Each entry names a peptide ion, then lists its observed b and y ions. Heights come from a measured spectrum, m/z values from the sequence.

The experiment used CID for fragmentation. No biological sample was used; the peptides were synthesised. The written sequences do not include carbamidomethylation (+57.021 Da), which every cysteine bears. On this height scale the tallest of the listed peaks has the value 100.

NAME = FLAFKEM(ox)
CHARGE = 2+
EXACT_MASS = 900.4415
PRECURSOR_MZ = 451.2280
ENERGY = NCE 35
#mass/charge, norm. int. [%], ion
166.053, 2, y1
261.160, 40, b2
321.152, 1, y5^2
332.197, 9, b3
377.694, 2, y6^2
423.191, 18, y3
479.265, 1, b4
570.259, 16, y4
641.296, 100, y5
736.403, 2, b6
754.380, 3, y6

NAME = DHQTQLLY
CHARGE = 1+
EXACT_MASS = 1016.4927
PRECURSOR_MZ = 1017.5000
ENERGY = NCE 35
#mass/charge, norm. int. [%], ion
381.152, 5, b3
482.199, 3, b4
610.258, 14, b5
723.342, 55, b6
765.414, 3, y6
836.426, 100, b7
902.473, 6, y7

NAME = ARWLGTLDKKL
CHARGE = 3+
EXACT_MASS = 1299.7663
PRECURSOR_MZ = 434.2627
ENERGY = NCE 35
#mass/charge, norm. int. [%], ion
130.602, 2, y2^2
132.102, 4, y1
194.650, 16, y3^2
228.146, 4, b2
252.163, 3, y4^2
260.197, 11, y2
264.158, 1, b4^2
292.669, 3, b5^2
308.705, 18, y5^2
343.193, 12, b6^2
359.229, 11, y6^2
387.740, 9, y7^2
388.292, 22, y3
399.735, 4, b7^2
414.225, 11, b3
457.248, 4, b8^2
503.319, 38, y4
521.296, 3, b9^2
527.309, 18, b4
537.321, 4, y9^2
584.330, 20, b5
585.343, 100, b10^2
616.403, 21, y5
685.378, 19, b6
717.451, 5, y6
774.472, 5, y7
798.462, 3, b7
913.489, 13, b8
1041.584, 4, b9

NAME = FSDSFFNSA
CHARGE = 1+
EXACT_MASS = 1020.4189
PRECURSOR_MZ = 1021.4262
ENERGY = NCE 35
#mass/charge, norm. int. [%], ion
291.130, 2, y3
350.135, 5, b3
437.167, 4, b4
438.198, 9, y4
584.235, 28, b5
585.267, 14, y5
672.299, 7, y6
731.304, 58, b6
787.326, 11, y7
845.346, 82, b7
874.358, 5, y8
932.378, 100, b8

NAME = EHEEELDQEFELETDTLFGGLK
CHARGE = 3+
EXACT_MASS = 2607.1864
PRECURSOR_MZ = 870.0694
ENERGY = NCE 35
#mass/charge, norm. int. [%], ion
374.240, 19, y4
521.308, 38, y5
570.228, 12, b9^2
597.324, 6, y11^2
634.392, 19, y6
643.762, 25, b10^2
654.237, 12, b5
708.284, 88, b11^2
735.440, 25, y7
764.826, 100, b12^2
767.321, 25, b6
829.347, 50, b13^2
850.467, 25, y8
882.348, 6, b7
937.384, 19, b15^2
951.515, 38, y9
987.908, 12, b16^2
1010.406, 12, b8
1044.450, 25, b17^2
1080.557, 38, y10
1117.984, 25, b18^2
1139.449, 31, b9
1146.495, 12, b19^2
1171.550, 6, y20^2
1175.006, 6, b20^2
1193.641, 12, y11
1231.548, 31, b21^2
1286.517, 19, b10
1322.684, 6, y12
1415.560, 31, b11
1528.644, 6, b12

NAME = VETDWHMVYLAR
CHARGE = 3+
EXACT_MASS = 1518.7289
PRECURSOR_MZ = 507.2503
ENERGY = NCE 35
#mass/charge, norm. int. [%], ion
229.118, 12, b2
359.240, 1, y3
376.710, 1, y6^2
445.193, 4, b4
450.189, 2, b7^2
499.724, 13, b8^2
522.303, 6, y4
538.279, 22, y8^2
595.792, 5, y9^2
621.372, 3, y5
637.797, 4, b10^2
646.316, 100, y10^2
710.838, 15, y11^2
752.412, 3, y6

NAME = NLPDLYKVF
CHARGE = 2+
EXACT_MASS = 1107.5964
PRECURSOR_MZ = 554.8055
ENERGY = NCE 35
#mass/charge, norm. int. [%], ion
166.086, 4, y1
228.134, 24, b2
265.155, 4, y2
325.187, 1, b3
393.250, 4, y3
422.732, 1, b7^2
440.214, 1, b4
441.242, 73, y7^2
472.266, 5, b8^2
497.784, 3, y8^2
669.397, 2, y5
716.361, 7, b6
784.424, 2, y6
844.456, 7, b7
881.477, 100, y7
943.525, 15, b8

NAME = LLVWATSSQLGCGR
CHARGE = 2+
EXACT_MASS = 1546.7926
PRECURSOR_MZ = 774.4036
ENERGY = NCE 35
#mass/charge, norm. int. [%], ion
227.175, 8, b2
232.140, 8, y2
326.244, 13, b3
392.171, 34, y3
432.703, 2, y8^2
449.193, 95, y4
483.227, 2, y9^2
512.323, 18, b4
518.746, 2, y10^2
562.277, 69, y5
583.360, 36, b5
611.785, 52, y11^2
661.320, 70, y12^2
684.408, 22, b6
690.335, 43, y6
717.862, 15, y13^2
777.367, 5, y7
858.472, 15, b8
864.399, 61, y8
965.447, 100, y9
986.531, 34, b9
1036.484, 60, y10
1099.615, 72, b10
1156.636, 39, b11
1222.563, 47, y11
1316.667, 19, b12
1321.632, 8, y12
1373.688, 8, b13